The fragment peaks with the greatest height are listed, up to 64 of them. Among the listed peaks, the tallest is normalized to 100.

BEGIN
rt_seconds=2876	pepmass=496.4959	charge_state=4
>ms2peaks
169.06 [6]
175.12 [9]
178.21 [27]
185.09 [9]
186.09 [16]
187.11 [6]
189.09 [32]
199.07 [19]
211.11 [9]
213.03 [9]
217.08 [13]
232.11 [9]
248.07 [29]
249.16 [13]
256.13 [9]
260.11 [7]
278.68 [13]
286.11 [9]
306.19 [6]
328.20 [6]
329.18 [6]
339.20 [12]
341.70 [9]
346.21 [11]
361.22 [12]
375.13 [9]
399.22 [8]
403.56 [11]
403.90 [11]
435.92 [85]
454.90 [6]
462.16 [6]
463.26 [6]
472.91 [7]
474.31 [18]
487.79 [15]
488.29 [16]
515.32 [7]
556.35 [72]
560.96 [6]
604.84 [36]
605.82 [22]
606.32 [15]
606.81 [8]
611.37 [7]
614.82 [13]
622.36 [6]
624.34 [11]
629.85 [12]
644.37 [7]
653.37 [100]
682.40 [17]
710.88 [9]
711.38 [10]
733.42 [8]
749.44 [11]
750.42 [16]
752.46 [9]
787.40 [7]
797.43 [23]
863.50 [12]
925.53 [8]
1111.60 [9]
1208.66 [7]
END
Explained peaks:
y1 175.12
int. PS 185.09
int. SV 187.11
a2 189.09
b2-H2O 199.07
b2 217.08
int. C(+57.02)V-CO 232.11
int. SC(+57.02) 248.07
int. C(+57.02)V 260.11
b3-H2O 286.11
y5++ 306.19
y6++ 341.70
y3 361.22
int. C(+57.02)VD 375.13
y7++ 399.22
y11+++ 403.56
y11+++ iso1 403.90
y12+++ 435.92
int. SC(+57.02)VD 462.16
y8++ 463.26
y4 474.31
y11++ 604.84
y5 611.37
int. PPSVKN(+0.98) 624.34
y12-H2O++ 644.37
y12++ 653.37
y6 682.40
y13++ 710.88
y13++ iso1 711.38
y7 797.43
y8 925.53
Candidate: DTSC(+57.02)VDPPSVKN(+0.98)AHIVSR 99%
Calculated mass: 1981.9527 Da | Mass error: +0.9 ppm | Explained intensity: 57% | Bond coverage: 11 of 17 | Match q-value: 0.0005

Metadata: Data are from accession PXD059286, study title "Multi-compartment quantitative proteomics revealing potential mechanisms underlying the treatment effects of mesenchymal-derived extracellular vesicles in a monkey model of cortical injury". Organism: Macaca mulatta. Recorded for this sample: material: depleted plasma; health: cortical injury of primary motor cortex; time: 14 days after injury (before second infusion). Cleavage enzyme: trypsin. Instrument used: Orbitrap Fusion Lumos. Fragmentation used: HCD.